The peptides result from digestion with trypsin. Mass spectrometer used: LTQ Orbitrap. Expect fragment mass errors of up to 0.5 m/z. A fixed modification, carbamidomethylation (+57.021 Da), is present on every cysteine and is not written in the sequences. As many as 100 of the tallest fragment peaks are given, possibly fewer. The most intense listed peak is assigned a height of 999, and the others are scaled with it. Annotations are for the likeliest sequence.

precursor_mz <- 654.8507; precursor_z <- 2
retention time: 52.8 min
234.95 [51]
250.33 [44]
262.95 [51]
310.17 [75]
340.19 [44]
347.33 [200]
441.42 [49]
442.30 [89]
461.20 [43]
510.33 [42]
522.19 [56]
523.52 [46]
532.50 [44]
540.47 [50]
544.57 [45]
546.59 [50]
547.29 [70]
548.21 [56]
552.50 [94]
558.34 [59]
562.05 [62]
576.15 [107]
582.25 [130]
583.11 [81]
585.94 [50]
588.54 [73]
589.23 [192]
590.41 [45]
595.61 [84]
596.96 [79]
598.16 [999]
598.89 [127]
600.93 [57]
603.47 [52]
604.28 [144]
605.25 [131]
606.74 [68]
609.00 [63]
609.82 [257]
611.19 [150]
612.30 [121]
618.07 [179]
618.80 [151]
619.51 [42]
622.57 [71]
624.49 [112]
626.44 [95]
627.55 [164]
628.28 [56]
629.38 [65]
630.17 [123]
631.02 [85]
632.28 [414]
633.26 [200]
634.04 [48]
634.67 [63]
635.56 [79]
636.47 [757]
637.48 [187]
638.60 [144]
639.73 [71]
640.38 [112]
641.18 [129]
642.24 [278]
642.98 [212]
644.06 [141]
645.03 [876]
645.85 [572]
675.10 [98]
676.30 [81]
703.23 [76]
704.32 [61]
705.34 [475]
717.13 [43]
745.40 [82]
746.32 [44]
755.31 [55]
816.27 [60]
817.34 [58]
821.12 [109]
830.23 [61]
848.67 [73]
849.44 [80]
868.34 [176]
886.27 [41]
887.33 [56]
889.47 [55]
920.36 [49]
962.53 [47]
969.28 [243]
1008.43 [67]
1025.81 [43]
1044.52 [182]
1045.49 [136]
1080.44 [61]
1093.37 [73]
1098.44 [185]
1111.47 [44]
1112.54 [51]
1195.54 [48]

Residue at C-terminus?
Lysine (K)

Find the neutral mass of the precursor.
1307.687 Da [(m/z − 1.00728) × 2].

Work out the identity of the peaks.
- b3, 340.19
- y3, 347.33
- y4, 461.20
- y10++, 598.16
- b5, 604.28
- y6, 705.34
- b7-H2O, 830.23
- y7, 868.34
- b8, 962.53
- y8, 969.28
- y9-H2O, 1080.44
- y9, 1098.44
- y10, 1195.54

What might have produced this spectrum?
IPETYPFNPPK[Label:13C(6)]
Estimated probability: 99%

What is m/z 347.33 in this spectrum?
The ion y3 gives the peak at m/z 347.33; it corresponds to the last 3 residues (PPK), charge 1+.